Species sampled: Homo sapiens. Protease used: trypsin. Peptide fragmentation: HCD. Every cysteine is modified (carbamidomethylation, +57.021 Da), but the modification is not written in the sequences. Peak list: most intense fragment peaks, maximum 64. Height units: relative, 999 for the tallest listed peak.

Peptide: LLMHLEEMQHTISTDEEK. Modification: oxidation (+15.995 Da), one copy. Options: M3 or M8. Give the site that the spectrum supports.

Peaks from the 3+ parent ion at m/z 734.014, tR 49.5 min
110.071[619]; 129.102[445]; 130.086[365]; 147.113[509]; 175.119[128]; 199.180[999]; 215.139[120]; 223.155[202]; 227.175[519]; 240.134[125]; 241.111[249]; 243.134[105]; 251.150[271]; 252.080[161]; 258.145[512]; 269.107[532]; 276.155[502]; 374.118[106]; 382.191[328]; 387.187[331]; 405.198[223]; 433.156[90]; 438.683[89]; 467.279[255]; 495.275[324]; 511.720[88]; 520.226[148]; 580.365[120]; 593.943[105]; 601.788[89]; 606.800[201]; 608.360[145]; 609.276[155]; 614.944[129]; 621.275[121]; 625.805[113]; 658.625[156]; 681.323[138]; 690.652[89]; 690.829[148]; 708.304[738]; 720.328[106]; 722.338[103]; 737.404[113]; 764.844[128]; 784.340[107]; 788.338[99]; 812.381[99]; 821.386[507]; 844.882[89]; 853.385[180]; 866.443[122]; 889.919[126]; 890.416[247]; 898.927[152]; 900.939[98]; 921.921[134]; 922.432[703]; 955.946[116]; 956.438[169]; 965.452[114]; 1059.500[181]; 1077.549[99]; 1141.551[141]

There is a fit between b4 at 495.275, b5 at 608.360 and y14^2 at 853.385 and M8, and none between b4 at 495.275, b5 at 608.360 and y14^2 at 853.385 and M3. The site is M8, that is, LLMHLEEM[Oxidation]QHTISTDEEK.

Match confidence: near certain, 99%
What each peak is:
110.071	H immonium
129.102	y1-H2O
130.086	y1-NH3
147.113	y1
199.180	a2
215.139	internal TI
223.155	internal HL-CO
227.175	b2
241.111	internal MH-CO
243.134	internal LE
251.150	internal HL
258.145	y2-H2O
269.107	internal MH
276.155	y2
374.118	internal DEE
382.191	internal LMH
387.187	y3-H2O
405.198	y3
433.156	internal STDE
467.279	a4
495.275	b4
520.226	y4
580.365	a5
608.360	b5
614.944	y15^3
621.275	y5
658.625	y16^3
681.323	b11-H2O^2
708.304	y6
737.404	b6
788.338	y13-NH3^2
821.386	y7
853.385	y14^2
866.443	b7
889.919	b15-NH3^2
890.416	b15-NH3^2+i
921.921	y15^2
922.432	y8
1059.500	y9
1141.551	b9